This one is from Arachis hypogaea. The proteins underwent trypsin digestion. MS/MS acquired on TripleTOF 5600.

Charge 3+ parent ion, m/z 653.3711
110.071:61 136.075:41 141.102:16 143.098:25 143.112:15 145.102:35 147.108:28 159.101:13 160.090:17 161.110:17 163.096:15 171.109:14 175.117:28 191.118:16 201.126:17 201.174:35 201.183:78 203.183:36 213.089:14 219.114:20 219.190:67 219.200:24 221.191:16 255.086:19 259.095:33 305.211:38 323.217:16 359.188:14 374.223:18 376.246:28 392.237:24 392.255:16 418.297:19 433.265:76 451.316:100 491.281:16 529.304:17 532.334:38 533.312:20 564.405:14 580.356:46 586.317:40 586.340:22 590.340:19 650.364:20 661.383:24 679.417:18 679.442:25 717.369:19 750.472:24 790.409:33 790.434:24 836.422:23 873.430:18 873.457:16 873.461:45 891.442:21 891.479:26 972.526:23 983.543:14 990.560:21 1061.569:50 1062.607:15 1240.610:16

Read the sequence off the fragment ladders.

The precursor at m/z 653.3711, charge 3+, has a neutral mass of 1957.091 Da.

y-ion series, C-terminus onward, starting at 19.018 (water plus a proton):
y1 451.316: +432.298 = K(+304.21)
y2 580.356: +129.040 = E
y3 679.417: +99.061 = V
y4 750.472: +71.055 = A
The last y ion falls 1207.63 short of MH+, which corresponds to a gap of unknown composition

Reading from the N-terminal end, the b series starts at a proton (1.007):
b1 433.265: +432.258 = Q with the terminal +304.21
b2 532.334: +99.069 = V
b3 661.383: +129.049 = E
b4 790.434: +129.051 = E
b5 891.479: +101.045 = T
b6 990.560: +99.081 = V

The complement of y 750.472 lies 218.07 from b 990.560: a gap that fits A + M(+15.99), or M + S (order open)

That gives [iTRAQ8plex]-QVEETV[218.07]AVEK[iTRAQ8plex]; these steps do not settle the rest.

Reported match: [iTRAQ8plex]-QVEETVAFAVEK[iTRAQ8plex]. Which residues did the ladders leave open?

218.07 = AF (calculated 218.106)
Peptide mass: 1957.098 Da (calculated).

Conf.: high, 99%
Fragment matches:
m/z 451.32: y_1
m/z 580.36: y_2
m/z 679.42: y_3
m/z 750.47: y_4
m/z 433.27: b_1
m/z 532.33: b_2
m/z 661.38: b_3
m/z 790.43: b_4
m/z 891.48: b_5
m/z 990.56: b_6
m/z 1061.57: b_7
m/z 873.46: b_5-H2O
m/z 972.53: b_6-H2O
m/z 305.21: cleaved tag